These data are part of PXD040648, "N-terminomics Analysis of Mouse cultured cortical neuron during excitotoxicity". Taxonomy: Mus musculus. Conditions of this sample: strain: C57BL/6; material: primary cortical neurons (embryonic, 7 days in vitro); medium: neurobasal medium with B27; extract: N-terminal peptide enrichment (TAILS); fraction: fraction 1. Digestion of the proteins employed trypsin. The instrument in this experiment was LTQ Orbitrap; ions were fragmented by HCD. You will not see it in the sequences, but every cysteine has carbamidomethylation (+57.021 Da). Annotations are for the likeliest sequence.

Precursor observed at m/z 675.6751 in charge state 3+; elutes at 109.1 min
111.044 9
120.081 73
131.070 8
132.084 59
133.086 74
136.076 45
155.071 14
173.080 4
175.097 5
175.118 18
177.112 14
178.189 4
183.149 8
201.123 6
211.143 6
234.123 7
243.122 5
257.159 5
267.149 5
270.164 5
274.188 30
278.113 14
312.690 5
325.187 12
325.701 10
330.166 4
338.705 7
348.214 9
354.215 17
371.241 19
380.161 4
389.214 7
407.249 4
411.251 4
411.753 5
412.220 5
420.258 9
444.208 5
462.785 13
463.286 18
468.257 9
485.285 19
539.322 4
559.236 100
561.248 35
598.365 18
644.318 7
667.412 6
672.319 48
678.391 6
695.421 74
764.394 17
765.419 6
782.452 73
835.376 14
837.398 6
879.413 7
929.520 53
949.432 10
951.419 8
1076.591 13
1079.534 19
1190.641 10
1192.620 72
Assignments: immonium F (120.08), immonium Y (136.08), y1 (175.12), internal PL-CO (183.15), b2 (201.12), internal PL (211.14), y2-NH3 (257.16), y2 (274.19), internal YN (278.11), internal PLN (325.19), b3 (330.17), y6^2 (348.21), y3-NH3 (354.22), y3 (371.24), internal SPLN (412.22), b4 (444.21), y4-NH3 (468.26), y4 (485.29), b5 (559.24), y5 (598.37), b6 (672.32), y6-NH3 (678.39), y6 (695.42), y7-NH3 (765.42), y7 (782.45), b7 (835.38), y8 (929.52), b8 (949.43), y9 (1076.59), y10 (1190.64)
Best match: (+28.03)-ATENDIYNFFSPLNPVR
Chance of being right: 90%
Next best: none found
Modified residues: dimethylation on the N-terminus; Formula: C93H137N23O28; Error: +1.5 ppm; Share of listed intensity explained: 60%; Cleavages seen: 15 of 16